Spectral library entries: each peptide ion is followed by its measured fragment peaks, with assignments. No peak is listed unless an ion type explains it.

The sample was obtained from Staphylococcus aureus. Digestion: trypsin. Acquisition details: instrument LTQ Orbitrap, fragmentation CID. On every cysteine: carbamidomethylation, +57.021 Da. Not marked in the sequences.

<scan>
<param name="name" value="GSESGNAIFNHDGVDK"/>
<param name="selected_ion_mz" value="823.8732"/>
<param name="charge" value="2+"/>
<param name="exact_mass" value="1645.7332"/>
<moz>418.230 533.258 606.792 670.315 687.328 687.828 784.359 814.867 815.363 914.400 931.427 1044.510 1115.547 1229.519 1385.611 1500.635</moz>
<RelativeIntensity>145 162 75 276 177 205 350 367 1000 143 923 430 144 338 232 137</RelativeIntensity>
<ann>"y4" "y5" "y11-NH3++" "y6" "y13++" "y13++ isotope" "y7" "parent-H2O++" "parent-NH3++" "y8-NH3" "y8" "y9" "y10" "b12" "b14" "b15"</ann>
</scan>
Confidence: near certain

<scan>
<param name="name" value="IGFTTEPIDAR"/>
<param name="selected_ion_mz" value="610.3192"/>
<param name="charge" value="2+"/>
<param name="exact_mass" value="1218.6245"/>
<moz>246.156 571.321 601.315 601.801 631.309 649.321 700.364 801.408 902.459 974.484</moz>
<RelativeIntensity>63 331 218 1000 73 120 152 225 116 80</RelativeIntensity>
<ann>"y2" "y5" "parent-H2O++" "parent-NH3++" "b6-H2O" "b6" "y6" "y7" "y8" "b9"</ann>
</scan>
Confidence: near certain